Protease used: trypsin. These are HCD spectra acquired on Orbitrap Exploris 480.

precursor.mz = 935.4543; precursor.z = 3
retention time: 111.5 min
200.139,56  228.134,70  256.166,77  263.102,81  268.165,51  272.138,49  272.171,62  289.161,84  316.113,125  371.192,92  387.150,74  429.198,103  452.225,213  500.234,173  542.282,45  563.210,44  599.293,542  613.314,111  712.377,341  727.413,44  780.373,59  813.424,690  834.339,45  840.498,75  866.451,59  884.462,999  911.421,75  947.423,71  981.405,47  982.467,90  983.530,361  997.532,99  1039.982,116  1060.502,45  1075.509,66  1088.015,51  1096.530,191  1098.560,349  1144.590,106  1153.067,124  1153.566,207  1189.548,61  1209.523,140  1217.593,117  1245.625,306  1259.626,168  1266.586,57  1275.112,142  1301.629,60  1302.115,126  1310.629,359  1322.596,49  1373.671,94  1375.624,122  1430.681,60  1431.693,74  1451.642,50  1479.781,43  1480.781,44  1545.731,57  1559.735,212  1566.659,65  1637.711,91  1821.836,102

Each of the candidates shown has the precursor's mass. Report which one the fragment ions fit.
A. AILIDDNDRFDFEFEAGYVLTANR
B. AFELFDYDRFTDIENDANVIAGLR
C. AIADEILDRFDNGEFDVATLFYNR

Candidate C: AIADEILDRFDNGEFDVATLFYNR. In terms of matched b and y ions, the counts are 2 for A, 0 for B and 31 for C.

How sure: near certain, 99%
Fragment matches: 256.166 b3 | 263.102 internal FD | 272.138 y2-NH3 | 289.161 y2 | 316.113 internal ADE | 371.192 b4 | 429.198 internal IADE | 452.225 y3 | 500.234 b5 | 599.293 y4 | 613.314 b6 | 712.377 y5 | 780.373 b14++ | 813.424 y6 | 866.451 y7-H2O | 884.462 y7 | 911.421 b16++ | 982.467 y16++ | 983.530 y8 | 997.532 b9 | 1039.982 y17++ | 1088.015 y18-NH3++ | 1096.530 y18++ | 1098.560 y9 | 1144.590 b10 | 1153.067 y19++ | 1153.566 y19++ M+1 | 1217.593 y20++ | 1245.625 y10 | 1259.626 b11 | 1266.586 y21-NH3++ | 1275.112 y21++ | 1302.115 y22-NH3++ | 1310.629 y22++ | 1373.671 b12 | 1430.681 b13 | 1431.693 y12 | 1545.731 y13 | 1559.735 b14 | 1821.836 b16